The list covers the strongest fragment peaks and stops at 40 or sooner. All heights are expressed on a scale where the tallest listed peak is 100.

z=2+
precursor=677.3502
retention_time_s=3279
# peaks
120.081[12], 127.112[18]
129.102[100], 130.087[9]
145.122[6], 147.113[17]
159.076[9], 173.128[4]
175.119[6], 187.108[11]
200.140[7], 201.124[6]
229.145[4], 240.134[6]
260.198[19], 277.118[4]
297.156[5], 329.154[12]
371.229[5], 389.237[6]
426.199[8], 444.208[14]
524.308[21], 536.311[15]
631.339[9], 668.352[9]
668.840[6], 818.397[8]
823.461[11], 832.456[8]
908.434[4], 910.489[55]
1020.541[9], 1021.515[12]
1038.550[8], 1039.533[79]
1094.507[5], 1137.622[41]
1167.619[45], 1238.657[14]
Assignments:
147.11	y_1
260.20	y_2
389.24	y_3
536.31	y_4
823.46	y_7
910.49	y_8
1039.53	y_9
1167.62	y_10
1238.66	y_11
444.21	b_4
818.40	b_8
1094.51	b_10
129.10	y_1-H2O
130.09	y_1-NH3
371.23	y_3-H2O
1021.52	y_9-H2O
297.16	b_3-H2O
426.20	b_4-H2O
159.08	a_2
668.35	precursor-H2O++
668.84	precursor-NH3++
173.13	int. TV-CO
200.14	int. AK
201.12	int. TV
277.12	int. FE
120.08	immonium F
Candidates, best first:
1) DAKESSTVFELK 0.99
PTMs: none
Molecular formula: C59H96N14O22
Mass error: +2.6 ppm
Matched intensity: 75%
Backbone bonds with an ion: 9 of 11
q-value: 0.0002
Stretches of unproven order: S6-V8

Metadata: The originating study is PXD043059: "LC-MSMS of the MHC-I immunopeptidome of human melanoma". Material from Homo sapiens was analysed. Take into account that no protease digestion was applied to these peptides. Measurements were performed with orbitrap as the instrument.